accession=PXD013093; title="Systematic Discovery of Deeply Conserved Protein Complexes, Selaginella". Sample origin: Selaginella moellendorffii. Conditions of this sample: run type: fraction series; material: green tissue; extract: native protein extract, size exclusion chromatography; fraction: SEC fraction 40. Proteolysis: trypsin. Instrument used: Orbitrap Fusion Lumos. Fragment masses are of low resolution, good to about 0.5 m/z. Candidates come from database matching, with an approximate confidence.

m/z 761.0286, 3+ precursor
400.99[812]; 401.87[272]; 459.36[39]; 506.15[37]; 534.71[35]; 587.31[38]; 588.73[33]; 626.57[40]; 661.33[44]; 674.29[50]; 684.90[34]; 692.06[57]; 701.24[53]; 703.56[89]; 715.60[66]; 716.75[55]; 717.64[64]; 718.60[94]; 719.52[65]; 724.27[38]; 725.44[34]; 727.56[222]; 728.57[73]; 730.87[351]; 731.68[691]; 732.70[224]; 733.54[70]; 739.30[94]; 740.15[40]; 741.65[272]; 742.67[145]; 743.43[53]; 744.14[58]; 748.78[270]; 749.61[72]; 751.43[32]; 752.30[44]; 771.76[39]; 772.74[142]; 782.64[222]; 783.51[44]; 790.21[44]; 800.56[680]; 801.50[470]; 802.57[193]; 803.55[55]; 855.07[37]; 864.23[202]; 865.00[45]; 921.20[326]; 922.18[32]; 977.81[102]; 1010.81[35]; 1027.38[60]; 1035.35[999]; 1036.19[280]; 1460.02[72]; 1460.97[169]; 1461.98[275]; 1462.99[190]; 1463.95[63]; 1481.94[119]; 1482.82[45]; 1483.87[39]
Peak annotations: none
Putative peptide: unassigned
Precursor neutral mass: 2280.064 Da